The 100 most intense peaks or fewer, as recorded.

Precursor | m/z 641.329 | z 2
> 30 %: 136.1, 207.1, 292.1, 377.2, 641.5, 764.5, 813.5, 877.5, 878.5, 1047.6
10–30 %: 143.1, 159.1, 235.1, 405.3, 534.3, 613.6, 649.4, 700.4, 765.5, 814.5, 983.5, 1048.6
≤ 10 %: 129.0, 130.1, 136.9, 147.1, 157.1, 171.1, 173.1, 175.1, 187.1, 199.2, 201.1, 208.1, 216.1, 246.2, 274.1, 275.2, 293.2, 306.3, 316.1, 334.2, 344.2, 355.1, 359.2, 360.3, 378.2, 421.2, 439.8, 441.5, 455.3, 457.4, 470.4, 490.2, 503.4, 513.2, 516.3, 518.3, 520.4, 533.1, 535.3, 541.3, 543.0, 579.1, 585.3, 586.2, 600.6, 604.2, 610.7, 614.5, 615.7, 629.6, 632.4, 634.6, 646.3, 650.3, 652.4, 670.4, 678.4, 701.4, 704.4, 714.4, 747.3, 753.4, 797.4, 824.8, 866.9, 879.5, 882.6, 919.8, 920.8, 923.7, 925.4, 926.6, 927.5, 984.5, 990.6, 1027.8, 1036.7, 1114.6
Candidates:
#1 AYGIIDDIM[Oxidation]VR, probability 99%
PTMs: oxidation on M9
Theoretical neutral mass: 1280.6435 Da
Bond coverage: 8 of 10
Measured neutral mass: 1280.643 Da
Assignments:
mz,ion
877.5,y7
292.1,b3
764.5,y6
207.1,a2
1047.6,y9
878.5,y7+i
136.1,immonium Y
377.2,a4
235.1,b2
405.3,b4
765.5,y6+i
1048.6,y9+i
534.3,y4
649.4,y5
421.2,y3
175.1,y1
650.3,y5+i
516.3,y4-H2O
535.3,y4+i
518.3,b5
157.1,y1-H2O

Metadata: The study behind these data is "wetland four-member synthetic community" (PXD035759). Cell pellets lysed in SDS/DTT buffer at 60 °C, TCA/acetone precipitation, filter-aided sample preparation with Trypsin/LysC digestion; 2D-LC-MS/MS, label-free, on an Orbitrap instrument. Conditions of this sample: organism: Ruminiclostridium cellulolyticum + Desulfovibrio vulgaris + Methanospirillum hungatei + Methanosaeta concilii; strain: H10 + Hildenborough + JF-1 + GP6; material: cells (quad-culture cell pellet); medium: modified VM medium with 10 g/L cellulose. Digestion enzyme: trypsin. The instrument in this experiment was LTQ Orbitrap Elite; ions were fragmented by HCD. Fragment tolerance: 0.5 m/z.